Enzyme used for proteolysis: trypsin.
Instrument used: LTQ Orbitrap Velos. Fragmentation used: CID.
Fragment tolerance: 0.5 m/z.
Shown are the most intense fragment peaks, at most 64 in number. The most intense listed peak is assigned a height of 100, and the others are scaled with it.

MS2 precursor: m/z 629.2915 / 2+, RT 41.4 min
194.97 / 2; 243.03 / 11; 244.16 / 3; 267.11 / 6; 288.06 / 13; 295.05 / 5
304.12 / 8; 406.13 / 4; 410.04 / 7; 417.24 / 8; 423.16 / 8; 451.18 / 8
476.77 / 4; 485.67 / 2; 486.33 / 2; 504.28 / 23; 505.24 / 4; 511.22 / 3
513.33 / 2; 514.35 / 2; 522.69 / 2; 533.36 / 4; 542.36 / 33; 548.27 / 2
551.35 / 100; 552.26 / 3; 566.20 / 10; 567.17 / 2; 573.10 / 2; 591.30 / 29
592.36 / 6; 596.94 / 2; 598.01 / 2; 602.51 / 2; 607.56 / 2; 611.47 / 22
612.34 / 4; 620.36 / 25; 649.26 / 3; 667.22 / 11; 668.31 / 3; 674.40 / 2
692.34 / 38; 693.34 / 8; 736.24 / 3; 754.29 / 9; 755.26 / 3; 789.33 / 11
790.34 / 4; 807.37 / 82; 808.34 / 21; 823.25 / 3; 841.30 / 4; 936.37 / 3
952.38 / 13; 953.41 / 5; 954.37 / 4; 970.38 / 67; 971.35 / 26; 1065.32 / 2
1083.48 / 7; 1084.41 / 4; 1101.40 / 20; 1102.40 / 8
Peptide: GVMYDTSSIER [99%]
Monoisotopic mass: 1256.5707 Da
Mass error: -1.8 ppm
Matched intensity: 84%
What each peak is:
304.12	y2
417.24	y3
504.28	y4
591.30	y5
692.34	y6
807.37	y7
970.38	y8
485.67	y8^2
1101.40	y9
551.35	y9^2
288.06	b3
451.18	b4
566.20	b5
667.22	b6
754.29	b7
841.30	b8
954.37	b9
674.40	y6-H2O
789.33	y7-H2O
952.38	y8-H2O
542.36	y9-H2O^2
548.27	b5-H2O
649.26	b6-H2O
736.24	b7-H2O
823.25	b8-H2O
936.37	b9-H2O
423.16	a4
620.36	p-H2O^2
505.24	y4+i
567.17	b5+i
592.36	y5+i
668.31	b6+i
693.34	y6+i
755.26	b7+i
808.34	y7+i
971.35	y8+i
1102.40	y9+i